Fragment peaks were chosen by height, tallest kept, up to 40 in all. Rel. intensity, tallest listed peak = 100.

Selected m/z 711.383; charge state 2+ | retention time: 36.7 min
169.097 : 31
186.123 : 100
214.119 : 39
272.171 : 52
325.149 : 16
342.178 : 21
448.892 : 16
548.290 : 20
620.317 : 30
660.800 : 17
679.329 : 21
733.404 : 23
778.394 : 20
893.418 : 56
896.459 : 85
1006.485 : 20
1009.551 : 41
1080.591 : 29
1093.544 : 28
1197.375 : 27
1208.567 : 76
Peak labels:
620.317 → y6
733.404 → y7 +L
896.459 → y8 +Y
1009.551 → y9 +I
1080.591 → y10 +A
214.119 → b2 +VN
342.178 → b3 +Q
325.149 → b3-NH3
186.123 → a2
Peptide call: VNQAIYLICTGAR
Probability correct: 0.99
Alternatives: none in contention
Modified residues: none
Theoretical neutral mass: 1420.7497 Da
Intensity explained: 50%
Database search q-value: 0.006
Precursor neutral mass: 1420.751 Da

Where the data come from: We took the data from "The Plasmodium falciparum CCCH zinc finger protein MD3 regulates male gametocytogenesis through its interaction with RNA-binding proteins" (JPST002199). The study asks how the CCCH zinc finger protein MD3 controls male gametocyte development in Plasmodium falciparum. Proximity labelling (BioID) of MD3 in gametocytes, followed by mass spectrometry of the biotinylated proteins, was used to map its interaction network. Conditions of this sample: organism: Plasmodium falciparum. The digesting enzyme was trypsin. MS/MS fragmentation: HCD.